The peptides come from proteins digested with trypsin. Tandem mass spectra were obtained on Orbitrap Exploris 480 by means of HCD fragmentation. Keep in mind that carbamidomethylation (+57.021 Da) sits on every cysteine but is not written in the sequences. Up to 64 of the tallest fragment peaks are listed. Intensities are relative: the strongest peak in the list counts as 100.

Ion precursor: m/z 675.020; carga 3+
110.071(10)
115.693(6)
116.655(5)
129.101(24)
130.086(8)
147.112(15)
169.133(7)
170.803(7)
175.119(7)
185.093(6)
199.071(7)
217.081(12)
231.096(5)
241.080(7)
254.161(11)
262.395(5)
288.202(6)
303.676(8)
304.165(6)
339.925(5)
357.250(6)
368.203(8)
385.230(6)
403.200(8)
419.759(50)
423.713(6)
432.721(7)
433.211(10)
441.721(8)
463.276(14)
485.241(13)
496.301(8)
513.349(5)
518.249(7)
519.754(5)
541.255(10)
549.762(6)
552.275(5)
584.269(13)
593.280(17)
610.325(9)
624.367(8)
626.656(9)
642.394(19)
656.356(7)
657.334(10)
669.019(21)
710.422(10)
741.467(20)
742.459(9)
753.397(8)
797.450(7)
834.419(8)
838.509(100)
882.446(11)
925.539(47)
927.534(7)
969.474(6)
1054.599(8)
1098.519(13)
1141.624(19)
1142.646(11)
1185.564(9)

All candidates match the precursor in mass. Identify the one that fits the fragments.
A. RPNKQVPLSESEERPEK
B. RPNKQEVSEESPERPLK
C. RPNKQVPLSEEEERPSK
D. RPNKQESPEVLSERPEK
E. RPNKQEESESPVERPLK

Best fit: E
Series b and y, matched ions: 5 for A, 10 for B, 5 for C, 6 for D and 24 for E.

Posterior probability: 0.99
Fragment matches: 838.509: y7; 419.759: y7++; 925.539: y8; 129.101: y1-H2O; 669.019: prec-H2O+++; 741.467: y6; 1141.624: y10; 642.394: y5; 593.280: b10++; 147.112: y1; 463.276: y8++; 485.241: b8++; 1098.519: b9; 584.269: b10-H2O++; 217.081: int. ES; 254.161: b2; 882.446: b7; 541.255: b9-NH3++; 433.211: b7-NH3++; 1185.564: b10; 130.086: y1-NH3; 1054.599: y9; 753.397: b6; 368.203: b3; 303.676: b5-H2O++; 496.301: b4; 441.721: b7++; 624.367: b5; 199.071: int. ES-H2O; 432.721: b7-H2O++; 969.474: b8; 304.165: b5-NH3++; 357.250: y3; 549.762: b9++; 185.093: int. SP; 513.349: y4